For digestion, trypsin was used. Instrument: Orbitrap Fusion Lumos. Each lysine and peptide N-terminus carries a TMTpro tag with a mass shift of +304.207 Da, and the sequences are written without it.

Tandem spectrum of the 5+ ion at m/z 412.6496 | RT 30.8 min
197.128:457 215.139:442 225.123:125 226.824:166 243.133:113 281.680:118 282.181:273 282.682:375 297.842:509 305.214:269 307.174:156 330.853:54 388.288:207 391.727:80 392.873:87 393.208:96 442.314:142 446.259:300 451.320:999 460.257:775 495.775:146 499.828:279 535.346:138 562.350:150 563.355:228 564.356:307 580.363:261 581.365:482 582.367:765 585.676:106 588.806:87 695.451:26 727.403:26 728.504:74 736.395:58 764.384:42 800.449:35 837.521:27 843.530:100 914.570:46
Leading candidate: TYRGHAADKK
ID confidence: 99%
Modified residues: only the fixed ones; Mass error: -1.9 ppm; Share of listed intensity explained: 38%; Backbone bonds with an ion: 6 of 9; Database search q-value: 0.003; Order taken from the database: T1-G4
Fragment ions:
  305.214 intact tag
  307.174 b5^3
  330.853 b6^3
  391.727 b4^2
  392.873 b8^3
  393.208 b8^3 isotope
  442.314 y2^2
  451.320 y1
  460.257 b5^2
  495.775 b6^2
  499.828 y3^2
  535.346 y4^2
  562.350 y5-NH3^2
  588.806 b8^2